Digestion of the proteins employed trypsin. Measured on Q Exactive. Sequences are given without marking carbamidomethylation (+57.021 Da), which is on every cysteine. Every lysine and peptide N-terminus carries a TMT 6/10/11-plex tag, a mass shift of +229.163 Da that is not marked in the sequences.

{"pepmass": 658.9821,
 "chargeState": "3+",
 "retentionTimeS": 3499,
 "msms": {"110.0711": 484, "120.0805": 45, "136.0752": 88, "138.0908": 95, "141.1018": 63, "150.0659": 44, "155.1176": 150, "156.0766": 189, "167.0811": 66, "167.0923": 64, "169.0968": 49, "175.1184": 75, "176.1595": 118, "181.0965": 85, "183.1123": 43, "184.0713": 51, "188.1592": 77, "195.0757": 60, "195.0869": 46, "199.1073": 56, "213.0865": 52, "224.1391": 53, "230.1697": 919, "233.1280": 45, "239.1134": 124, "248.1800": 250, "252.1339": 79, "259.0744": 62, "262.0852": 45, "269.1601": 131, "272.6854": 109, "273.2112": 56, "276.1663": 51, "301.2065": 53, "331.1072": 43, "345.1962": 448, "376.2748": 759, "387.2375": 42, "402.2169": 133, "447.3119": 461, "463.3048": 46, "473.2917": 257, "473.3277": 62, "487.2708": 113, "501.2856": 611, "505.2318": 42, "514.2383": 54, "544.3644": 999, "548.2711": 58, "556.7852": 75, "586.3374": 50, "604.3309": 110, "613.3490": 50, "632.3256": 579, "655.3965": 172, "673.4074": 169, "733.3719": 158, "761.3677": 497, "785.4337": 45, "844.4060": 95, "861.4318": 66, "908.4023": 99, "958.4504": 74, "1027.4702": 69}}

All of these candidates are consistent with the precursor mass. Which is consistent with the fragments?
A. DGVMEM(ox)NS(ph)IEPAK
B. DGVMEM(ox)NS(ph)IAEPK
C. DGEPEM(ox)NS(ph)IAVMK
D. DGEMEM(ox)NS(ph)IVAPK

A (DGVMEM(ox)NS(ph)IEPAK). In terms of matched b and y ions, the counts are 11 for A, 9 for B, 3 for C and 6 for D.

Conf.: 99%
Assigned peaks:
  376.2748 y1
  447.3119 y2
  544.3644 y3
  272.6854 y3^2
  673.4074 y4
  345.1962 b1
  402.2169 b2
  501.2856 b3
  632.3256 b4
  761.3677 b5
  908.4023 b6
  655.3965 y4-H2O
  844.4060 b6-CH4SO
  958.4504 b7-CH4SO
  473.2917 a3
  604.3309 a4
  733.3719 a5
  141.1018 internal PA-CO
  169.0968 internal PA
  262.0852 internal M(ox)N
  230.1697 whole tag